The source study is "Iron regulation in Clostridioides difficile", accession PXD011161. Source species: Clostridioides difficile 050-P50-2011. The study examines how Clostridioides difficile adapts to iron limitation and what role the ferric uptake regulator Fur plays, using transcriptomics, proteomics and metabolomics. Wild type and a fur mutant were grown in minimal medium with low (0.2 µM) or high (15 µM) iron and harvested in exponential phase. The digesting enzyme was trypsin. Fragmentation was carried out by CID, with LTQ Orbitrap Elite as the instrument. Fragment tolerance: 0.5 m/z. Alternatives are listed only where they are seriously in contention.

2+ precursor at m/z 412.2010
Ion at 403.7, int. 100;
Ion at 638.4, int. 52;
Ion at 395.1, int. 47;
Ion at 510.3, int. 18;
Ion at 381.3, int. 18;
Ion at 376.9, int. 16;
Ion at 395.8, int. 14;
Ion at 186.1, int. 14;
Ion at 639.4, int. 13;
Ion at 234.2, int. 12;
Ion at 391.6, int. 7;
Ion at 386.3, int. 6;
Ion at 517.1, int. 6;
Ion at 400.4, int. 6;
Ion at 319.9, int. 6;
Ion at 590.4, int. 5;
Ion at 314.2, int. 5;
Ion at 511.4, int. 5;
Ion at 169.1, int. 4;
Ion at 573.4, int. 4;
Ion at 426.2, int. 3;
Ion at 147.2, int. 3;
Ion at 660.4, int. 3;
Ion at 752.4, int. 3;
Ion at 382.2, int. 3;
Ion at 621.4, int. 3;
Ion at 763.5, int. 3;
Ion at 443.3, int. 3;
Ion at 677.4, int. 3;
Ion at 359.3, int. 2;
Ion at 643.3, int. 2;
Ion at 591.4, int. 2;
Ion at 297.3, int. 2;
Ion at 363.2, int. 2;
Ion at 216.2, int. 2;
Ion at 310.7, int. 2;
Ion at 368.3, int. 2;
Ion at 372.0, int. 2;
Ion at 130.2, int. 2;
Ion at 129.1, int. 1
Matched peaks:
* 638.4 = y_5
* 510.3 = y_4
* 381.3 = y_3
* 376.9 = y_6^2+
* 186.1 = b_2
* 639.4 = y_5 isotope
* 234.2 = y_2
* 319.9 = y_5^2+
* 590.4 = b_5
* 314.2 = b_3
* 511.4 = y_4 isotope
* 169.1 = b_2-17
* 573.4 = b_5-17
* 426.2 = b_4-17
* 147.2 = y_1
* 660.4 = b_6-17
* 752.4 = y_6
* 382.2 = y_3 isotope
* 621.4 = y_5-17
* 443.3 = b_4
* 677.4 = b_6
* 591.4 = b_5 isotope
* 363.2 = y_3-18
* 130.2 = y_1-17
* 129.1 = y_1-18
Top candidate: ANQEFSK
ID confidence: 0.99
Next best: nothing close
Explained intensity: 50% | Cleavages seen: 6 of 6 | Measured neutral mass: 822.387 Da